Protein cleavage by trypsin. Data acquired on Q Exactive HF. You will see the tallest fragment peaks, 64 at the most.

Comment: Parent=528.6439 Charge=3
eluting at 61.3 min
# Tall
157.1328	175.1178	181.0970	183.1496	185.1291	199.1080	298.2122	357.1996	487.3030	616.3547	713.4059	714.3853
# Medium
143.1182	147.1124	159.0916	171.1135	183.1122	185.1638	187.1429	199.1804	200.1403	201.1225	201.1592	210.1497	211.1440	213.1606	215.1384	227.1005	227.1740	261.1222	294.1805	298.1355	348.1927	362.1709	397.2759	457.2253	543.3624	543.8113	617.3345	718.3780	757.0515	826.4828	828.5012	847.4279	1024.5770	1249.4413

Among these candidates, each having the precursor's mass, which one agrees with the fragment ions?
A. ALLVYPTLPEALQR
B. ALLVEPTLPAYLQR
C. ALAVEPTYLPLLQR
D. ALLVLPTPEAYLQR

A

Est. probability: 99%
Assigned peaks: 157.1328 [a2] | 171.1135 [internal PT-CO] | 175.1178 [y1] | 181.0970 [internal PT-H2O] | 183.1496 [internal LP-CO] | 185.1291 [b2] | 185.1638 [internal LV-CO] | 187.1429 [internal TL-CO] | 199.1080 [internal PT] | 199.1804 [internal LL-CO] | 211.1440 [internal LP] | 213.1606 [internal LV] | 215.1384 [internal TL] | 227.1005 [internal PE] | 227.1740 [internal LL] | 261.1222 [internal YP] | 298.2122 [b3] | 348.1927 [y6-H2O++] | 357.1996 [y6++] | 362.1709 [internal YPT] | 397.2759 [b4] | 487.3030 [y4] | 713.4059 [y6] | 826.4828 [y7] | 1024.5770 [y9]